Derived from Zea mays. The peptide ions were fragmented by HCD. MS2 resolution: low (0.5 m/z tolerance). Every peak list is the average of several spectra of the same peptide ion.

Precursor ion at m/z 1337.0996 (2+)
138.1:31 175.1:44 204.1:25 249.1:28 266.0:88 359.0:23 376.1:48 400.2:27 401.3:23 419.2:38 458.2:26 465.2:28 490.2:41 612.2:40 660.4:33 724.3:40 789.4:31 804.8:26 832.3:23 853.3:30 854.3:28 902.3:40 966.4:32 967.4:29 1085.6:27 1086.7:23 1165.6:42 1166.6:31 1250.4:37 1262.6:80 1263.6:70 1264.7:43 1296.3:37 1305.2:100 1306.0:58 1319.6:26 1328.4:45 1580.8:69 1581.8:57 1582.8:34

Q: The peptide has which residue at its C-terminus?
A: The residue is lysine (K).

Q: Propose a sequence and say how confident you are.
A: HQQAFGYSSEDVQMVIESM(ox)ASQGK, almost certain

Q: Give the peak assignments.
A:
204.1 y2
419.2 y4
490.2 y5
724.3 y7
853.3 y8
966.4 y9
266.0 b2
465.2 b4
612.2 b5
832.3 b7
1250.4 b11
804.8 b14++
249.1 b2-NH3
376.1 b3-H2O
902.3 b8-NH3
1328.4 prec-H2O++

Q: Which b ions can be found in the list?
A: b2, b4, b5, b7, b11 and b14.

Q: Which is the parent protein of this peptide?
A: Ferredoxin-dependent glutamate synthase, chloroplastic (GLSF, P23225), residues 547 to 570.